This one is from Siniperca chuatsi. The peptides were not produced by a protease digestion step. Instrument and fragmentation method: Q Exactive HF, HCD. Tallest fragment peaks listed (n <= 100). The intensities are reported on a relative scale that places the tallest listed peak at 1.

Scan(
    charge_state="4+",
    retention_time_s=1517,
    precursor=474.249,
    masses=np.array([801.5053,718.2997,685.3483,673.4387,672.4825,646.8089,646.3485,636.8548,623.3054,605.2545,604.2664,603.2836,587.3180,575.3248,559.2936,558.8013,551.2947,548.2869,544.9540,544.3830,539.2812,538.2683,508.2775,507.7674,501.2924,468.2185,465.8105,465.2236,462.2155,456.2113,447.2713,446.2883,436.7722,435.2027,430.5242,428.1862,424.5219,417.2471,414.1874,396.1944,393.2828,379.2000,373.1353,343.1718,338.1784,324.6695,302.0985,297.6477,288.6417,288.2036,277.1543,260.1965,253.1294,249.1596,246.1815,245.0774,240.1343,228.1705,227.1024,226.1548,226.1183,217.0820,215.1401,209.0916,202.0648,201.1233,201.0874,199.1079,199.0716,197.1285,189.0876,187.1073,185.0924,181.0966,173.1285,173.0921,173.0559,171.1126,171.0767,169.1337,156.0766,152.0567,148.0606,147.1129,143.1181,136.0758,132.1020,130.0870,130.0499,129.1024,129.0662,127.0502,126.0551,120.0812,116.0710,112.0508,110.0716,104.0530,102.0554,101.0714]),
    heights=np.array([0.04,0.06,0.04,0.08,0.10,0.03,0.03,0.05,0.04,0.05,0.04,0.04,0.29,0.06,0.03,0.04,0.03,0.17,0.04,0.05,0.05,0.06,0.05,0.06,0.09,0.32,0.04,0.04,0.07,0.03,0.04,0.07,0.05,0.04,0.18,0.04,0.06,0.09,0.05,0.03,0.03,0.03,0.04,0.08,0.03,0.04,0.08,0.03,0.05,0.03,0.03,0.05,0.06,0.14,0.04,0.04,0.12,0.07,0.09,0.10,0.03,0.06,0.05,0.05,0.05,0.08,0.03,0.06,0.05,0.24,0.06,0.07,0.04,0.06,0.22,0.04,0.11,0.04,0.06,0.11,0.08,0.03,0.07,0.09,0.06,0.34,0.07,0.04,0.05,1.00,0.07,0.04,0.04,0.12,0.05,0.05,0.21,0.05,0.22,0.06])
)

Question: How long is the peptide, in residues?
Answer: Its length is 17 residues.

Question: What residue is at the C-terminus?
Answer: Leucine or isoleucine, L/I.

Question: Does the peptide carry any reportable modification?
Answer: No, nothing to report.

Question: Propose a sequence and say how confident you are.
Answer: QKDSYVGDEAQSKRGIL
Confidence: very high, 99%

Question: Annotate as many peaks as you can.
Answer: 101.0714 is a(1), 102.0554 is imm(E), 120.0812 is b(2)-H2O++, 132.1020 is y(1), 136.0758 is imm(Y), 240.1343 is b(2)-NH3, 436.7722 is y(8)++, 501.2924 is y(9)++, 508.2775 is y(14)+++, 558.8013 is y(10)++, 587.3180 is y(11)++, 604.2664 is b(5)-H2O, 605.2545 is b(5)-NH3, 636.8548 is y(12)++, 673.4387 is y(6), 801.5053 is y(7)